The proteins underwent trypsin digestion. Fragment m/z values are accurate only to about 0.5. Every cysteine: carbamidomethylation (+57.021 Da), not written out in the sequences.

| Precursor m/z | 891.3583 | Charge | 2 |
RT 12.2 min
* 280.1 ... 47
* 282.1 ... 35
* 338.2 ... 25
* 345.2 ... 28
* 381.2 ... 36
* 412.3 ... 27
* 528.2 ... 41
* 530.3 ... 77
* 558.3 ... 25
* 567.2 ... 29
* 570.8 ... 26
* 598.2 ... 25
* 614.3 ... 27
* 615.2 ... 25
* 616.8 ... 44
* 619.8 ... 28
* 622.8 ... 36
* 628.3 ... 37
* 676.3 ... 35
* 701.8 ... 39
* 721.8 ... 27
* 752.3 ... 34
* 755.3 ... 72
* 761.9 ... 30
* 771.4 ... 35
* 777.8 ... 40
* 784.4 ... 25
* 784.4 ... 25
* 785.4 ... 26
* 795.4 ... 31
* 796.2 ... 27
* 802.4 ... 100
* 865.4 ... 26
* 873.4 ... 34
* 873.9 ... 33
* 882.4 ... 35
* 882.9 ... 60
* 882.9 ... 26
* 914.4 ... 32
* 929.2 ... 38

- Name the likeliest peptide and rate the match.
  NEGIDM(+15.99)THNPEFTTC
Estimated probability: 99%
Could also be: none in contention

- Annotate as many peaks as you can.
  - y(2), 280.1
- y(3), 381.2
- y(4), 528.2
- b(6), 676.3
- b(14)^2+, 802.4
- precursor-H2O^2+, 882.4
- b(8), 914.4

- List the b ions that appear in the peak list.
  b6, b8 and b14.

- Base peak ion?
  m/z: 802.4 | Ion: b(14)^2+ | Description: the first 14 residues (NEGIDMTHNPEFTT), charge 2+

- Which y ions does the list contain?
  y2, y3 and y4.

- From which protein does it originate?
  Lysine--tRNA ligase, cytoplasmic (KRS1, P15180), residues 327 to 341.